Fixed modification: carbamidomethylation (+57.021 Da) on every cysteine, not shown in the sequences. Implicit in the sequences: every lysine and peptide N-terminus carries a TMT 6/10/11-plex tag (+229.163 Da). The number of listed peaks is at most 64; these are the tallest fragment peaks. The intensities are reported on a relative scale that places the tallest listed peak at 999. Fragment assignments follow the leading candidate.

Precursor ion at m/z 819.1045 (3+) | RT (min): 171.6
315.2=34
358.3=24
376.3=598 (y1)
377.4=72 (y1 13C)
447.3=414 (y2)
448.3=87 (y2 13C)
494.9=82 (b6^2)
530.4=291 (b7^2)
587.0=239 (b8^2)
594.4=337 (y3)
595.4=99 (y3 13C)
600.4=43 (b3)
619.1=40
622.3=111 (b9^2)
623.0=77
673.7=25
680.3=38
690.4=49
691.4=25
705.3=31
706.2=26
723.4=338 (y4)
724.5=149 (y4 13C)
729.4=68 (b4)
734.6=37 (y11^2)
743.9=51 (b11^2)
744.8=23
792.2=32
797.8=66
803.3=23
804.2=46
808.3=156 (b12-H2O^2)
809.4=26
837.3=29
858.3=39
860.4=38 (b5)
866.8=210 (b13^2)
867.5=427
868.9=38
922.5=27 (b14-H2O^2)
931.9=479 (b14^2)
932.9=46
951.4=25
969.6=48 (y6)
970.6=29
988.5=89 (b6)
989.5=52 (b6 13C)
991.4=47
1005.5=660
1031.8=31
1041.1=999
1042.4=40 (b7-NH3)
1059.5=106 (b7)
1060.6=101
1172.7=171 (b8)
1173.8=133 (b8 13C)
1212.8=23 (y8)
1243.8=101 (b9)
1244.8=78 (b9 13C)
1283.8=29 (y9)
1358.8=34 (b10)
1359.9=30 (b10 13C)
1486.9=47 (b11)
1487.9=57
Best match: QLEEMQALADQFVQ[+0.9840]FAK
ID confidence: 99%
Could also be: nothing close
PTMs: deamidation on Q14
Formula: C105[13C]8H177N23[15N]2O33S
Theoretical neutral mass: 2454.2870 Da
Precursor mass error: +1.9 ppm
Bond coverage: 13 of 16
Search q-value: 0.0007
Source protein: PUB domain-containing protein (PAPYR_6778, A0ABQ8UED5)
Position in protein: 64-80

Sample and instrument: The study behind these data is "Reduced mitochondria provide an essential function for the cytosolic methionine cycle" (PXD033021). The material is from Paratrimastix pyriformis. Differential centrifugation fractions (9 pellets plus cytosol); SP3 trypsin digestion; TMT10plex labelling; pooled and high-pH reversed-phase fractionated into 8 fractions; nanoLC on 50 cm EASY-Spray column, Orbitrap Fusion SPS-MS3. Conditions of this sample: material: cells; tmt channels: differential centrifugation subcellular fractions (LOPIT). Digestion protease: trypsin. Acquisition details: instrument Orbitrap Fusion, fragmentation CID. The fragment scans are low resolution (about ±0.5 m/z).